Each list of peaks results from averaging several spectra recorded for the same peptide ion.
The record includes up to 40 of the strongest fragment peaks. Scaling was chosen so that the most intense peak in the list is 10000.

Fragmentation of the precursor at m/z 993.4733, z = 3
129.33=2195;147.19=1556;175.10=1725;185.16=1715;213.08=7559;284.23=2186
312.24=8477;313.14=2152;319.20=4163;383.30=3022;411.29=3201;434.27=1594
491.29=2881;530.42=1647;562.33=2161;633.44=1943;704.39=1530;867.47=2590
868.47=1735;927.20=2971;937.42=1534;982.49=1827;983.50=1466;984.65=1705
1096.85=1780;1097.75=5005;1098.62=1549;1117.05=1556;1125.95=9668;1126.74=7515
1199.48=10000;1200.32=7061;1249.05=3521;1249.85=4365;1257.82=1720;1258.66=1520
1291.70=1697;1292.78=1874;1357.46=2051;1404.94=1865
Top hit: VAPDVVFGPEDERFQ[+0.9840]PLVDYAAAGN[+0.9840]GDK
Conf.: confident, 99%
Modified residues: deamidation on Q15 and deamidation on N25
Chemical formula: C133H196N32O46
Intensity explained: 51%
Explained peaks: 147.19 is y1, 319.20 is y3, 383.30 is b4, 434.27 is y4, 491.29 is y5, 562.33 is y6, 633.44 is y7, 704.39 is y8, 867.47 is y9, 868.47 is y9 M+1, 927.20 is y17++, 982.49 is y10, 983.50 is y10 M+1, 984.65 is y18++, 1097.75 is y20++, 1117.05 is y21-H2O++, 1125.95 is y21++, 1199.48 is y22++, 1249.05 is y23++, 1291.70 is y13, 1404.94 is y26++

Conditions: The sample was prepared from Zea mays. Tandem mass spectra were obtained by HCD. Fragment m/z values are accurate only to about 0.5.